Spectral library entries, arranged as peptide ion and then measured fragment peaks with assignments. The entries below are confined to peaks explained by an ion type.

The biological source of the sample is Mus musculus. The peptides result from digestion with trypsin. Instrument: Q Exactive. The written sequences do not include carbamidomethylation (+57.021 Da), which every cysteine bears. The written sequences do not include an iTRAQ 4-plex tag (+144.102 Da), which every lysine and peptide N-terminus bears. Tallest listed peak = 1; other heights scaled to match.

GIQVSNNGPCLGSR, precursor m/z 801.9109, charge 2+
```
112.09=0.046 "immonium R-17"
145.11=0.123 "intact tag"
158.09=0.100 "y1-17"
174.13=0.234 "a1"
175.12=0.362 "y1"
202.13=0.617 "b1"
230.10=0.041 "int. PC-28"
258.09=0.099 "int. PC"
262.15=0.044 "y2"
287.22=0.415 "a2"
315.11=0.106 "int. GPC"
315.21=0.501 "b2"
319.17=0.140 "y3"
415.28=0.251 "a3"
432.26=0.078 "y4"
443.27=1.000 "b3"
514.35=0.078 "a4"
542.34=0.175 "b4"
611.36=0.052 "b5-18"
629.37=0.061 "b5"
672.31=0.063 "y6-17"
689.34=0.132 "y6"
729.34=0.101 "y7-17"
743.42=0.042 "b6"
746.36=0.214 "y7"
843.38=0.094 "y8-17"
857.46=0.041 "b7"
860.40=0.128 "y8"
914.48=0.044 "b8"
957.42=0.044 "y9-17"
974.45=0.151 "y9"
1043.47=0.046 "y10-18"
1044.45=0.088 "y10-17"
1061.48=0.513 "y10"
1143.52=0.051 "y11-17"
1160.55=0.295 "y11"
1271.58=0.079 "y12-17"
1288.60=0.158 "y12"
1401.69=0.052 "y13"
```
Assignment confidence: 0.99

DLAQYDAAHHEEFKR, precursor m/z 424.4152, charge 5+
```
101.07=0.077 "immonium Q"
110.07=1.000 "immonium H"
120.08=0.566 "immonium F"
136.08=0.809 "immonium Y"
145.11=0.304 "intact tag"
159.08=0.132 "int. DA-28"
175.12=0.264 "y1"
181.11=0.065 "int. AH-28"
187.07=0.086 "int. DA"
209.10=0.103 "int. AH"
260.14=0.581 "b1"
267.11=0.091 "int. HE"
275.12=0.078 "int. HH"
279.10=0.087 "int. YD"
345.23=0.197 "a2"
362.22=0.069 "y4^2+"
373.22=0.454 "b2"
376.20=0.100 "y7^3+"
426.74=0.155 "y5^2+"
444.26=0.322 "b3"
495.27=0.500 "y6^2+"
563.80=0.111 "y7^2+"
594.39=0.066 "y3"
723.43=0.121 "y4"
852.47=0.228 "y5"
989.53=0.154 "y6"
```
Assignment confidence: 0.90